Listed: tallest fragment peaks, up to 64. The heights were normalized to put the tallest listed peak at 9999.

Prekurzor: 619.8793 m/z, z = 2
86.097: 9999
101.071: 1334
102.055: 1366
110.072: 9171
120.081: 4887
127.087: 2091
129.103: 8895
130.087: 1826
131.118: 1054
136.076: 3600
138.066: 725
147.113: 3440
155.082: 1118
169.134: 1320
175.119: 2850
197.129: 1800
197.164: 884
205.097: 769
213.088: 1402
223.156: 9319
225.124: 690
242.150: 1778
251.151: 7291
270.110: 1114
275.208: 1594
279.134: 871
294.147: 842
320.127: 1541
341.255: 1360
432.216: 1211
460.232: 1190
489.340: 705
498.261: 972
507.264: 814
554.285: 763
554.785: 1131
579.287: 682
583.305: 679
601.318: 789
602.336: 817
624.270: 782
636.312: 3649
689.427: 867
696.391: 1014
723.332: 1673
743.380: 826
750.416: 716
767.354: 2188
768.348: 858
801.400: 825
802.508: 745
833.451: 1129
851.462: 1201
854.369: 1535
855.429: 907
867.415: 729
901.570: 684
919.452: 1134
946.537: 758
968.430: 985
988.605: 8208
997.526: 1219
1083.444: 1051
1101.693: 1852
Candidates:
- HISVLAETIKK [confident, 99%]
Chemical formula: C56H99N15O16 | Calculated monoisotopic mass: 1237.7394 Da | Precursor mass error: +3.7 ppm | Matched intensity: 54% | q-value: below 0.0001 | Species: Homo sapiens | Precursor neutral mass: 1237.744 Da | Order not fixed by the main ion series: A6-E7
Interpreted peaks:
86.097,imm. L/I
223.156,a2+
110.072,imm. H
129.103,y1-H2O+
988.605,y9+
251.151,b2+
147.113,y1+
1101.693,y10+
130.087,y1-NH3+
275.208,y2+
102.055,imm. E
851.462,b8+
833.451,b8-H2O+
689.427,y6+
946.537,b9-H2O+
802.508,y7+
750.416,b7+
489.340,y4+
901.570,y8+

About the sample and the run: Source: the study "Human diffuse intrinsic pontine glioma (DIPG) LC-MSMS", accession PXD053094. The origin of the sample is Homo sapiens. The sample was digested using trypsin. Fragment spectra were generated by HCD and measured on Q Exactive HF.